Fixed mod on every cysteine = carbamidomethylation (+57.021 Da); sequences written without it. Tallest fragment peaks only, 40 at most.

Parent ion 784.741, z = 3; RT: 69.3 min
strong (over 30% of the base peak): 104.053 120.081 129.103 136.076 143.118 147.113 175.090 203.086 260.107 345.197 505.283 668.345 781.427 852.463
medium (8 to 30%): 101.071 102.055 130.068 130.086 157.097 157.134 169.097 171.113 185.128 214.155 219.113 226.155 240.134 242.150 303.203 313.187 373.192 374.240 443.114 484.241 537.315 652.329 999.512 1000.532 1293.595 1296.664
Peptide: MAGILSPKEEPAEFALYMAGVK
Probability: 0.99
Modified residues: none
Measured neutral mass: 2351.201 Da
Order not shown by the fragments: M1-A2, L5-E10, P11-F14, G20-V21
Assignments:
y1+	147.113
y3+	303.203
y4+	374.240
y5+	505.283
y6+	668.345
y7+	781.427
y8+	852.463
y12+	1296.664
b2+	203.086
b3+	260.107
b4+	373.192
y1-H2O+	129.103
y1-NH3+	130.086
a2+	175.090
a4+	345.197
int(GI-CO)	143.118
int(GV)	157.097
int(AL-CO)	157.134
int(PA)	169.097
int(GI)	171.113
int(AL)	185.128
int(FA)	219.113
int(PK)	226.155
int(AGI)	242.150
int(SPK)	313.187
int(PKEE)	484.241
int(PKEEPA)	652.329
Imm-E	102.055
Imm-M	104.053
Imm-F	120.081
Imm-Y	136.076

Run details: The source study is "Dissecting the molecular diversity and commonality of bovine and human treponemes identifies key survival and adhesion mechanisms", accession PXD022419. Sample conditions: material: cell pellet. The peptides come from proteins digested with trypsin. Instrument: Q Exactive.